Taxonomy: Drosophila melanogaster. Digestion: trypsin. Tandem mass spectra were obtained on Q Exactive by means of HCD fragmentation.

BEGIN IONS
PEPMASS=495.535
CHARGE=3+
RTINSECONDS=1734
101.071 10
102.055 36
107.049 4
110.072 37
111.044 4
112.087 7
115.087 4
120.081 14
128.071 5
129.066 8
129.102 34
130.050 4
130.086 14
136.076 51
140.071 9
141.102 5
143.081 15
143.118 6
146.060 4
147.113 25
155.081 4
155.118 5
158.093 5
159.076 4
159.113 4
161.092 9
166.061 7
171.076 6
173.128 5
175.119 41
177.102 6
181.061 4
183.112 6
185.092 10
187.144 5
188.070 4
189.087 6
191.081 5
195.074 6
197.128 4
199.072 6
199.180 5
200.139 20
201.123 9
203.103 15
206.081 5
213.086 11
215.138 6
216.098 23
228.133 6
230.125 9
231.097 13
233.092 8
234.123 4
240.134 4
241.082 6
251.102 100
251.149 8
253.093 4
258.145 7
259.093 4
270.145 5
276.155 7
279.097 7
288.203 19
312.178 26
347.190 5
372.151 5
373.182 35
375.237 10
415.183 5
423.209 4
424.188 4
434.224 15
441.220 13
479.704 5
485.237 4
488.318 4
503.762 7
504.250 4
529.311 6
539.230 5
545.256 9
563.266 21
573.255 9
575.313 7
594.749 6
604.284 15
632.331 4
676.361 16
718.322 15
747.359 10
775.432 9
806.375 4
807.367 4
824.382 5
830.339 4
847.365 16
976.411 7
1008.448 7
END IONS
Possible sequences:
  DYETEENYEHR	99%
Chemical formula: C62H85N17O26
Monoisotopic mass: 1483.5852 Da
Explained intensity: 38%
Cleavages seen: 9 of 10
Protein match: Serine/threonine-protein kinase PITSLRE (Pitslre, Q9VPC0)
Precursor neutral mass: 1483.583 Da
Interpreted peaks: 251.102 is a2; 136.076 is imm Y; 175.119 is y1; 110.072 is imm H; 102.055 is imm E; 312.178 is y2; 847.365 is y6; 718.322 is y5; 604.284 is y4; 441.220 is y3; 279.097 is b2; 976.411 is y7; 112.087 is imm R-NH3; 594.749 is y9-H2O(2+); 415.183 is y6-H2O(2+); 479.704 is y7-H2O(2+); 158.093 is y1-NH3; 539.230 is y8(2+); 423.209 is y3-H2O; 830.339 is y6-NH3; 424.188 is y6(2+)